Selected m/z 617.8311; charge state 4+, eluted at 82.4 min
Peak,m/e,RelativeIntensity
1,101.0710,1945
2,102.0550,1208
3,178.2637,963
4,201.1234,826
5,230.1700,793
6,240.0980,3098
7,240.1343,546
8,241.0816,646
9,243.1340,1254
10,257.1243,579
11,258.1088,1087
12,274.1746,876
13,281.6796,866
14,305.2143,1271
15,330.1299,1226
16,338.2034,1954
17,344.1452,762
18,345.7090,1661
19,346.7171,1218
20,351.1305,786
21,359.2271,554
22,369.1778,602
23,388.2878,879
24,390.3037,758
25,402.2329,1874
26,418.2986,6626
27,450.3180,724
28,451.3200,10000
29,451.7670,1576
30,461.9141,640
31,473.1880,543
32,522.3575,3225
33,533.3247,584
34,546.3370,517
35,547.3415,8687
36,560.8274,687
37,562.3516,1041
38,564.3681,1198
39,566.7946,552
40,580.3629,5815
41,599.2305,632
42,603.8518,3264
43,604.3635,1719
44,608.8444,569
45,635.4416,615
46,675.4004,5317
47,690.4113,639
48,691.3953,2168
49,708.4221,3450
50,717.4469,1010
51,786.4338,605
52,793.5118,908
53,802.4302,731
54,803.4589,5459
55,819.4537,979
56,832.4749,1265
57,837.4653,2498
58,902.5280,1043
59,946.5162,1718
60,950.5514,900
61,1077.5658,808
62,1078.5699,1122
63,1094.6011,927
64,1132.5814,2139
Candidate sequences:
* (+304.21)-LEQQVDDLEGSLEQEK(+304.21) (near certain)
PTMs: a TMTpro tag on the N-terminus and a TMTpro tag on K16
Chemical formula: C93[13C]14H176N22[15N]4O39
Error: +0.6 ppm
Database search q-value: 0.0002
Stretches of unproven order: L8-E9, G10-S11
Fragment assignments: Q immonium 101.0710 | E immonium 102.0550 | internal-SL 201.1234 | internal-EQ-H2O 240.0980 | internal-LE 243.1340 | internal-QQ 257.1243 | internal-EQ 258.1088 | y2-H2O++ 281.6796 | intact tag 305.2143 | internal-VDD 330.1299 | internal-DDL 344.1452 | y3-H2O++ 345.7090 | a1 390.3037 | b1 418.2986 | y1 451.3200 | internal-DDLE 473.1880 | b2 547.3415 | y2-H2O 562.3516 | y2 580.3629 | b3 675.4004 | y3-H2O 690.4113 | y3-NH3 691.3953 | y3 708.4221 | b4-NH3 786.4338 | b4 803.4589 | y4-H2O 819.4537 | y4 837.4653 | b5 902.5280 | y5 950.5514 | y7-NH3 1077.5658 | y7 1094.6011 | b7 1132.5814

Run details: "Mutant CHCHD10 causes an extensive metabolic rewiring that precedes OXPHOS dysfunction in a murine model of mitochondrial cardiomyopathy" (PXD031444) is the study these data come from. Organism of origin: Mus musculus. Sample details: material: heart. Proteins were proteolysed with trypsin. Run on Orbitrap Fusion Lumos, fragmented with HCD.